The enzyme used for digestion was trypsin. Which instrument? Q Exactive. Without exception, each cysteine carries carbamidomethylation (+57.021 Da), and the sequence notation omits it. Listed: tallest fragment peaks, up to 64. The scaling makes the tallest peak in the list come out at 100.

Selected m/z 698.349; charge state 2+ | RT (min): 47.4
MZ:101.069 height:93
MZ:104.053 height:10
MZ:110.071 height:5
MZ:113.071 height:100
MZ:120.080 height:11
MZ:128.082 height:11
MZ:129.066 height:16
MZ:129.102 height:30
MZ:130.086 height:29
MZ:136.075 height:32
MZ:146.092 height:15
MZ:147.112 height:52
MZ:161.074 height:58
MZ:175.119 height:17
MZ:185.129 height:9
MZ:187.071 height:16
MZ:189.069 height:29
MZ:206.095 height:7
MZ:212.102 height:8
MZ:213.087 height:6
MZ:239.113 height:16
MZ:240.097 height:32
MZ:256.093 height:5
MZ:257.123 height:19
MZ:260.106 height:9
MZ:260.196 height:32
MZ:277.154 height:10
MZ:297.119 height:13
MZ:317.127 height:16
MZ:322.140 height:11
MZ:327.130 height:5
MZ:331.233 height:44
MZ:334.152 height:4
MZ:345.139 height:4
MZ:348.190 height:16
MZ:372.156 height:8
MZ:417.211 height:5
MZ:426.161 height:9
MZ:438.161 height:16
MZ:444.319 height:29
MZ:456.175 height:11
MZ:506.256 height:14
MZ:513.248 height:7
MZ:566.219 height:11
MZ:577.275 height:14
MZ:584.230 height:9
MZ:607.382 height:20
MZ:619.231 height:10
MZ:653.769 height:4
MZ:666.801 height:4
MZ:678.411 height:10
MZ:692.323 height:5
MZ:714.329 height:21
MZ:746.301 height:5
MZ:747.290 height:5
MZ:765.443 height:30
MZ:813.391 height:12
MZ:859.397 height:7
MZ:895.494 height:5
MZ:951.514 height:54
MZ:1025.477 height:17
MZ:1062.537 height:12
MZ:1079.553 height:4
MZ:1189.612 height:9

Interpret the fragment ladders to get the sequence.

The precursor has m/z 698.349 and charge 2+, which gives a neutral mass of 1394.683 Da.

y ladder, read from the C-terminal end, beginning with water plus a proton (19.018):
y1 147.112: +128.094 = K
y2 260.196: +113.084 = L/I
y3 331.233: +71.037 = A
y4 444.319: +113.086 = L/I
y5 607.382: +163.063 = Y
y6 678.411: +71.029 = A
y7 765.443: +87.032 = S
y? 951.514: +186.071 = perhaps W, or A + D, or E + G (order unknown)
y? 1079.553: +128.039 = Q
From the last y ion to the whole peptide (MH+): 316.14 = perhaps C(+57.02) + R (order unknown)

From the N-terminus, the b series, with one proton (1.007) as its origin:
b2 189.069: +188.062 = perhaps G + M, or S + T (order unknown)
b3 317.127: +128.058 = Q

Reading, N- to C-terminus: [gap 188.062]QQ[gap 186.071]SAYLALK (unresolved stretches are given as masses). I and L are not distinguished.

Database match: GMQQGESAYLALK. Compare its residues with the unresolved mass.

The gap of 188.062 is GM, calculated 188.062.
The gap of 186.071 is GE, calculated 186.064.
Total: 1394.686 Da calculated, 1394.683 Da from the precursor.

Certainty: almost certain
Annotation: y(1) +K (147.112), y(2) +L (260.196), y(3) +A (331.233), y(4) +L (444.319), y(5) +Y (607.382), y(6) +A (678.411), y(7) +S (765.443), y(9) +GE (951.514), y(10) +Q (1079.553), b(2) +GM (189.069), b(3) +Q (317.127), y(1)-18 (129.102), y(1)-17 (130.086), y(10)-17 (1062.537), y(11)-18 (1189.612), a(2) (161.074), internal LA (185.129), internal GE (187.071), internal QQ (257.123), internal MQ (260.106), internal YL (277.154), internal SAY (322.140), internal GESA (345.139), internal AYL (348.190), Q immonium (101.069), M immonium (104.053), Y immonium (136.075)